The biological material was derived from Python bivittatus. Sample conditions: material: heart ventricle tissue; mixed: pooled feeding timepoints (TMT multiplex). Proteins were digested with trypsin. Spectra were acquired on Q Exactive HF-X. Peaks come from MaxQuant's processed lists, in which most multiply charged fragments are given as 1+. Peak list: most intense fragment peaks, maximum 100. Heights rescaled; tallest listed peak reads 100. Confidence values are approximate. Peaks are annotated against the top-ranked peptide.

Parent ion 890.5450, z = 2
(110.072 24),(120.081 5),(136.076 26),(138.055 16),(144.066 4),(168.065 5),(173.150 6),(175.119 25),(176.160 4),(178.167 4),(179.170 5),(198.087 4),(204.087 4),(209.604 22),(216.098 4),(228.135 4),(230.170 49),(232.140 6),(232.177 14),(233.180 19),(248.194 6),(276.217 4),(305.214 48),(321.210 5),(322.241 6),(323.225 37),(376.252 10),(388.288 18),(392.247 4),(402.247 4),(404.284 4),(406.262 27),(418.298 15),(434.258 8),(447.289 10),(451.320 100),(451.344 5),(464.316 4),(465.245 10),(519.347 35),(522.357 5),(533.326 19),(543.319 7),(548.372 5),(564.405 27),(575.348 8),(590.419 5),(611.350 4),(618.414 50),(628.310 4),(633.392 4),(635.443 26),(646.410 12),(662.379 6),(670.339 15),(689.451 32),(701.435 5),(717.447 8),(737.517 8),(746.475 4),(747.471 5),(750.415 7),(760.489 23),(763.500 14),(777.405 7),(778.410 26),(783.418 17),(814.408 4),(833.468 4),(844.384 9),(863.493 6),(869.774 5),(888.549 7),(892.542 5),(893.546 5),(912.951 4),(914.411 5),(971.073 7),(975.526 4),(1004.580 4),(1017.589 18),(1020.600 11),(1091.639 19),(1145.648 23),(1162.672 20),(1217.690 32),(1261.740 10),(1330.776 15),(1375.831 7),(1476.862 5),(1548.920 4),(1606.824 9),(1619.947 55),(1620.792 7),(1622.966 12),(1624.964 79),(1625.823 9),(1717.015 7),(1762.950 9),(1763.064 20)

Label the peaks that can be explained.
451.320 → y1
564.405 → y2
635.443 → y3
763.500 → y4
892.542 → y5
1020.600 → y6
1091.639 → y7
1162.672 → y8
1261.740 → y9
406.262 → b1
519.347 → b2
618.414 → b3
689.451 → b4
760.489 → b5
888.549 → b6
1017.589 → b7
1145.648 → b8
746.475 → y4-NH3
590.419 → a3
305.214 → cleaved tag
893.546 → y5 iso1

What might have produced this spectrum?
[TMTpro]-TLVAAQEQALK[TMTpro] (almost certain)

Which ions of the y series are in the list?
y1, y2, y3, y4, y5, y6, y7, y8 and y9.

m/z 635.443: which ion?
m/z 635.443 is assigned as y3, that is, the last 3 residues (ALK), charge 1+.